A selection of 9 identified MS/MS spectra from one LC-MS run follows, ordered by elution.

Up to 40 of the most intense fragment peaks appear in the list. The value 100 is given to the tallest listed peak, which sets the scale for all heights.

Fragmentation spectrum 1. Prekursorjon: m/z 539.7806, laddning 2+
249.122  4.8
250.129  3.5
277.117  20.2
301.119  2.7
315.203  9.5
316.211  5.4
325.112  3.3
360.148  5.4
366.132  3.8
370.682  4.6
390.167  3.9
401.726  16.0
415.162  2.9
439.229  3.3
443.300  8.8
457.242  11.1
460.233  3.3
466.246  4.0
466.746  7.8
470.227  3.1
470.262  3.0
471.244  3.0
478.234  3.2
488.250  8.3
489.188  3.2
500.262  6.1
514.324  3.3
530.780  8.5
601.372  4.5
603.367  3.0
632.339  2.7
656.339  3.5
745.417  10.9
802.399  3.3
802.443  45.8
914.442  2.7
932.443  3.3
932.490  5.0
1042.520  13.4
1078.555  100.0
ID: FEGGSSAKPAK
Confidence in the match: very strong, 99%
Elemental formula: C47H75N13O16
Explained intensity: 69%
Annotation:
249.122  a2
277.117  b2
315.203  y3
401.726  y9(2+)
443.300  y4
457.242  y10-H2O(2+)
466.246  y10(2+)
530.780  p-H2O(2+)
601.372  y6
745.417  y8
802.443  y9
914.442  b10-H2O
932.443  b10
1078.555  p

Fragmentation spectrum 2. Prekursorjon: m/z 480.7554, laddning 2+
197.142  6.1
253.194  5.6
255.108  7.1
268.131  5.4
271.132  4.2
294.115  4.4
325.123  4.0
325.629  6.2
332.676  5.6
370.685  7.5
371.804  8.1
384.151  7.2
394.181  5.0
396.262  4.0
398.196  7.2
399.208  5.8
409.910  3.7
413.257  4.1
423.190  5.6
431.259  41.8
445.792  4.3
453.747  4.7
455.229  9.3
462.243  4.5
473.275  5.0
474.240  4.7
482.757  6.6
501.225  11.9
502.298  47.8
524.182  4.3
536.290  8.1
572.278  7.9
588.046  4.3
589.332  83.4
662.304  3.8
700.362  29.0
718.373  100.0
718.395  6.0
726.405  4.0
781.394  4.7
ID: EIESAGGVAK
Confidence in the match: strong, 90%
Elemental formula: C40H69N11O16
Explained intensity: 60%
Annotation:
431.259  y5
502.298  y6
589.332  y7
700.362  y8-H2O
718.373  y8

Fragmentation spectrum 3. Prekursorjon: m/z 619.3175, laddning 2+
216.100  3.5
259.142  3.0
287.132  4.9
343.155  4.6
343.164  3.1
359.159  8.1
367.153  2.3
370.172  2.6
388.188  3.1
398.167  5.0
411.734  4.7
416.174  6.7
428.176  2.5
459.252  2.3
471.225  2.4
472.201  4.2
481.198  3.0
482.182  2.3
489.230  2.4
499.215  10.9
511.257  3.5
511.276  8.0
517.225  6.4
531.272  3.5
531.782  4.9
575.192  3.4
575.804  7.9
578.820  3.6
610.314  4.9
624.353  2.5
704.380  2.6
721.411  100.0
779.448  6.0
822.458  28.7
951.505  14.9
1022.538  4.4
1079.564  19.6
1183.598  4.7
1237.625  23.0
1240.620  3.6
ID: SAGAETPLGAHAR
Confidence in the match: very strong, 99%
Elemental formula: C51H84N18O18
Explained intensity: 82%
Annotation:
216.100  b3
259.142  a4
287.132  b4
359.159  int(GAET)
398.167  b5-H2O
411.734  y8(2+)
416.174  b5
489.230  a6
499.215  b6-H2O
511.276  y5
517.225  b6
531.272  y11-H2O(2+)
575.804  y12(2+)
610.314  p-H2O(2+)
624.353  y6
704.380  y7-NH3
721.411  y7
822.458  y8
951.505  y9
1022.538  y10
1079.564  y11
1237.625  p

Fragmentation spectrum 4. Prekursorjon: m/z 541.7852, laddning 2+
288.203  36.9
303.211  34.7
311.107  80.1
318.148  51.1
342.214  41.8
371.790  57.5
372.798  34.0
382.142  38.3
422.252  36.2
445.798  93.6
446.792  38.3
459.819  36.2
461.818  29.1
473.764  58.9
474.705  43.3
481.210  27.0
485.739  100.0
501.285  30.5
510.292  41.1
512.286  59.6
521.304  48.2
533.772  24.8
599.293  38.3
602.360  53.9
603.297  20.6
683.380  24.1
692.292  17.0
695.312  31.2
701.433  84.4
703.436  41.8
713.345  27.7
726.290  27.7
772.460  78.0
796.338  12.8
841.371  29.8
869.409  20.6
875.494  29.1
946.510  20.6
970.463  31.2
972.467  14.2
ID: M[+15.9949]YAVGEIKR
Confidence in the match: very strong, 99%
Elemental formula: C47H79N13O14S
Explained intensity: 27%
Annotation:
303.211  y2
311.107  b2
342.214  y6-H2O(2+)
382.142  b3
481.210  b4
602.360  y5
701.433  y6
772.460  y7

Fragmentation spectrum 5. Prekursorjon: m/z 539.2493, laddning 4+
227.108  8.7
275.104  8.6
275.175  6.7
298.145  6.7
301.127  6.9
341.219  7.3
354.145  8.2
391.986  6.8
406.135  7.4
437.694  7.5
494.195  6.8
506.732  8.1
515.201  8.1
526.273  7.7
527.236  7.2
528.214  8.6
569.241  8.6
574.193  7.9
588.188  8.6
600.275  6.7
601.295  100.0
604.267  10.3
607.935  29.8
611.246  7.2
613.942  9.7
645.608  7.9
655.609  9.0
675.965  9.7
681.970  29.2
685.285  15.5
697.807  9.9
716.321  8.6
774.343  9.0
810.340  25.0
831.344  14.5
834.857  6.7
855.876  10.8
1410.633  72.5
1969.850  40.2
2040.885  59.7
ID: LAMQYHPDRNPDDPEAER
Confidence in the match: strong, 90%
Elemental formula: C90H136N28O32S
Explained intensity: 50%
Annotation:
301.127  int(YH)
601.295  y5
716.321  y6
774.343  y13(2+)
831.344  y7
855.876  y14(2+)
1410.633  y12
1969.850  y16
2040.885  y17

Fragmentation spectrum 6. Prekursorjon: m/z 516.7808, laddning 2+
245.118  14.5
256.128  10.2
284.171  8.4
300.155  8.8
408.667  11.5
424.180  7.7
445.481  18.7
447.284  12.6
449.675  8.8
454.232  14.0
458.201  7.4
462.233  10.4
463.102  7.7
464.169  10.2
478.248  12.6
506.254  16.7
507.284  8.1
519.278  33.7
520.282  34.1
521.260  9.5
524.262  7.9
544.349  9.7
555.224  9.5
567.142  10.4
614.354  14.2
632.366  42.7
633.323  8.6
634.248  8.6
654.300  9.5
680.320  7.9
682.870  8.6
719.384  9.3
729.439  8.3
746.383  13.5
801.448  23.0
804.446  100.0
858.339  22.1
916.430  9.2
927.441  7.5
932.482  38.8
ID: VEATLGSLDK
Confidence in the match: strong, 90%
Elemental formula: C44H77N11O17
Explained intensity: 31%
Annotation:
300.155  b3
519.278  y5
614.354  y6-H2O
632.366  y6
804.446  y8

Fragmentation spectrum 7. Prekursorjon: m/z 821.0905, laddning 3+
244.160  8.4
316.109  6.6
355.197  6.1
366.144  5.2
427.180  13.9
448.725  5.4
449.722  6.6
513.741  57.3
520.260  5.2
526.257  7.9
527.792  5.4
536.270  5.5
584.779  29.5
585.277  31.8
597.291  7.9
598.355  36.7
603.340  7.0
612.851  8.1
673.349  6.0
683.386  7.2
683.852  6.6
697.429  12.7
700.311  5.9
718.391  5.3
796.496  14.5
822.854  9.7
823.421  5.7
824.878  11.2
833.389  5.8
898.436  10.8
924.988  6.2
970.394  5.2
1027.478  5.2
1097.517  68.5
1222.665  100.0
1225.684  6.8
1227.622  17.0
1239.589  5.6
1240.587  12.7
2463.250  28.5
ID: KAVDEAPADEAAAPAEEVVPEKPK
Confidence in the match: strong, 90%
Elemental formula: C107H173N27O39
Explained intensity: 69%
Annotation:
355.197  int(PEK)
427.180  int(PAEE)
513.741  b10(2+)
526.257  b5-NH3
527.792  y9(2+)
584.779  b12(2+)
585.277  b12(2+) 13C
597.291  b6-NH3
598.355  y5
697.429  y6
718.391  y14(2+)
796.496  y7
824.878  b17-NH3(2+)
833.389  b17(2+)
1097.517  b11
1222.665  y11
1239.589  b13

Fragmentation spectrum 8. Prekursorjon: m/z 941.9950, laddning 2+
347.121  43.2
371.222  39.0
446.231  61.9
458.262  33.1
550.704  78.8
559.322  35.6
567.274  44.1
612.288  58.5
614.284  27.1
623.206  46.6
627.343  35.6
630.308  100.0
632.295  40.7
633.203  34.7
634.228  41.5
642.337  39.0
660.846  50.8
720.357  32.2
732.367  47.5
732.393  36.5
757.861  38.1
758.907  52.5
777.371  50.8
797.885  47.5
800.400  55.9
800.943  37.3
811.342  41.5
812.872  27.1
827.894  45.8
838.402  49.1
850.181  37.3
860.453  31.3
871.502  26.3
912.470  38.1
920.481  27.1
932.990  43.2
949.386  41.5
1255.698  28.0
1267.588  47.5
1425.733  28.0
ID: IAVSSGDPAVDQLALEAAR
Confidence in the match: strong, 90%
Elemental formula: C80H135N23O29
Explained intensity: 33%
Annotation:
347.121  int(SSGD)
371.222  b4
446.231  y4
458.262  b5
559.322  y5
612.288  b7-H2O
627.343  y12(2+)
630.308  b7
800.400  y16(2+)
871.502  y8
932.990  p-H2O(2+)
1425.733  y14

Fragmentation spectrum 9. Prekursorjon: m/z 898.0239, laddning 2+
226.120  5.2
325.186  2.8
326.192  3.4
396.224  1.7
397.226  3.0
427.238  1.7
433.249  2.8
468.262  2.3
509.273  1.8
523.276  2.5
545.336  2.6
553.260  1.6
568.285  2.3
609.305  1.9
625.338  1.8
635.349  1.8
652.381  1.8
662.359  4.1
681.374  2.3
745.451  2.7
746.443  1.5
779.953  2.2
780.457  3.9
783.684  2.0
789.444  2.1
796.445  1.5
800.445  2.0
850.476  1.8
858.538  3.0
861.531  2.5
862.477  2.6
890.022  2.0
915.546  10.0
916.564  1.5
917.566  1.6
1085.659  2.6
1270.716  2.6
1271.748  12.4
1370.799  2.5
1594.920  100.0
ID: SIPQVANGLGISILSTPK
Confidence in the match: strong, 90%
Elemental formula: C80H139N21O25
Explained intensity: 65%
Annotation:
226.120  int(PQ)
325.186  int(PQV)
396.224  int(PQVA)
545.336  y5
745.451  y7
789.444  y16-NH3(2+)
858.538  y8
862.477  b9-H2O
915.546  y9
1085.659  y11
1270.716  y13
1594.920  y16

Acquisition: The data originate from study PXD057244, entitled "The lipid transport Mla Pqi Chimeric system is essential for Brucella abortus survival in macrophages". Source species: Brucella abortus. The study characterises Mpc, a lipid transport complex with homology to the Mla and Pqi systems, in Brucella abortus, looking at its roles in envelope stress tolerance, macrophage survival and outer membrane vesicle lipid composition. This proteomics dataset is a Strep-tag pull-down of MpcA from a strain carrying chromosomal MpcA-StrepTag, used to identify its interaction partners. Sample conditions: material: cell lysate; extract: Strep-tag affinity pull-down of MpcA (MagStrep XT beads). Proteins were cut into peptides with trypsin. Spectra were acquired on timsTOF Pro.